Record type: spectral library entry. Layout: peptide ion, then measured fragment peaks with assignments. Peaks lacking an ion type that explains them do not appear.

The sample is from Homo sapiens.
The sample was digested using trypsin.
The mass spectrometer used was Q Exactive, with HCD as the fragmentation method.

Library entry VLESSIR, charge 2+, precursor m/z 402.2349
60.045 <2> immonium S
72.082 <96> immonium V
84.045 <5> immonium E-18
86.097 <73> immonium L/I
102.056 <8> immonium E
158.092 <2> y1-17
175.119 <19> y1
185.165 <90> a2
213.160 <29> b2
215.139 <6> internal LE-28
243.134 <5> internal LE
271.178 <2> y2-17
288.204 <6> y2
352.703 <2> y6(2+)
375.234 <6> y3
462.268 <31> y4
573.299 <9> y5-18
591.310 <100> y5
704.394 <28> y6
Estimated confidence: 0.99